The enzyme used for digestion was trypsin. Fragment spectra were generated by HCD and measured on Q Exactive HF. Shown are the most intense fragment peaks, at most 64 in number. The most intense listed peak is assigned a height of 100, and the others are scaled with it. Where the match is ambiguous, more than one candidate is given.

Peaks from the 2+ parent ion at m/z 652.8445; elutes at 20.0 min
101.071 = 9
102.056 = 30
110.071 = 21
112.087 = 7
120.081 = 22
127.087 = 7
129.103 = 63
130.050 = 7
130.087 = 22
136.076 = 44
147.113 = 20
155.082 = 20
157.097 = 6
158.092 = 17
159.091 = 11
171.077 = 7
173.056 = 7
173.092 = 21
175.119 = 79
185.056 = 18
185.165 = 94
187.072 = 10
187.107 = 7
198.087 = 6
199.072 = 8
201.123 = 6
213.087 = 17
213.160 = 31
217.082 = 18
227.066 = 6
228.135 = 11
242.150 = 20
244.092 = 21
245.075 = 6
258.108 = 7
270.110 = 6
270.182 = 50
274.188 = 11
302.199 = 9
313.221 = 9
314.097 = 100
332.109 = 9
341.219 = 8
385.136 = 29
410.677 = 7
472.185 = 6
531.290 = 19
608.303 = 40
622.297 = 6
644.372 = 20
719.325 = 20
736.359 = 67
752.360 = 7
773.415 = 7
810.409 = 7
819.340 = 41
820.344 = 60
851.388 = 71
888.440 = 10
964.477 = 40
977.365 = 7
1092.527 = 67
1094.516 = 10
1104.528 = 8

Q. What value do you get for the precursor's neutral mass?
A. (m/z − 1.00728) × 2 = 1303.674 Da.

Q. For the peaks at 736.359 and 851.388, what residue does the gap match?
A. That is a gap of 115.029, so it matches aspartate (D) (residue mass 115.027).

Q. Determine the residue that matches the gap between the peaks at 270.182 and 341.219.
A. Gap of 71.037 observed, consistent with residue mass 71.037 for alanine (A).

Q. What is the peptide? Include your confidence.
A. LVGAIDQGTSSTR
Posterior probability: 99%

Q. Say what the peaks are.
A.
immonium Q: 101.071
immonium R-NH3: 112.087
internal VG-CO: 129.103
internal VG: 157.097
y1-NH3: 158.092
y1: 175.119
a2: 185.165
b2: 213.160
internal VGA: 228.135
internal GAI: 242.150
internal DQ: 244.092
b3: 270.182
b4: 341.219
y6: 608.303
y7-NH3: 719.325
y7: 736.359
y8: 851.388
y9: 964.477
y11: 1092.527